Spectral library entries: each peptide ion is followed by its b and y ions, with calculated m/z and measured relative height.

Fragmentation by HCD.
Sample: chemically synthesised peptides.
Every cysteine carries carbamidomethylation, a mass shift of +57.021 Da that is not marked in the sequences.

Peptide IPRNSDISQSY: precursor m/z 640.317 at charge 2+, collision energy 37
(182.0812,3601) = y1+
(269.1132,2099) = y2+
(342.1772,1200) = b6++
(367.2452,300) = b3+
(442.2352,100) = b8++
(481.2881,100) = b4+
(568.3202,200) = b5+
(683.3471,9999) = b6+
(796.4312,1400) = b7+
(883.4632,1200) = b8+
(1011.5218,800) = b9+
(1098.5538,100) = b10+
(1166.5437,300) = y10+

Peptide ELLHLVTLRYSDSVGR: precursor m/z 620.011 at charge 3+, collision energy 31
(175.1190,500) = y1+
(243.1339,1700) = b2+
(310.6536,200) = y6++
(418.2408,1899) = y4+
(493.2769,600) = b4+
(533.2678,200) = y5+
(577.3016,1800) = y10++
(606.3610,200) = b5+
(620.2998,300) = y6+
(626.8359,6000) = y11++
(683.3779,9999) = y12++
(720.8959,400) = b12++
(751.9073,7299) = y13++
(783.3632,700) = y7+
(808.4493,3300) = y14++

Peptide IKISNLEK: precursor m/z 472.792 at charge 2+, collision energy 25
(147.1128,500) = y1+
(242.1863,1999) = b2+
(276.1554,200) = y2+
(355.2704,500) = b3+
(389.2395,100) = y3+
(416.2504,4099) = y7++
(503.2824,200) = y4+
(590.3144,1999) = y5+
(703.3985,9999) = y6+
(798.4720,400) = b7+
(831.4935,1200) = y7+

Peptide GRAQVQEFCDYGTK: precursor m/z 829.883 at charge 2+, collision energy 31
(147.1128,2199) = y1+
(214.1299,600) = b2+
(248.1605,2300) = y2+
(285.1670,400) = b3+
(305.1819,3501) = y3+
(385.2012,300) = b7++
(413.2256,600) = b4+
(468.2453,7299) = y4+
(512.2939,1100) = b5+
(538.7507,100) = b9++
(583.2722,1200) = y5+
(596.2642,700) = b10++
(640.3525,1600) = b6+
(743.3029,1200) = y6+
(756.8304,100) = b13++
(769.3951,3100) = b7+
(890.3713,1100) = y7+
(916.4636,2099) = b8+
(1019.4139,700) = y8+
(1147.4724,700) = y9+
(1191.5211,9999) = b10+
(1246.5409,500) = y10+
(1354.5845,1400) = b11+
(1411.6060,1700) = b12+
(1445.6366,300) = y12+
(1512.6536,600) = b13+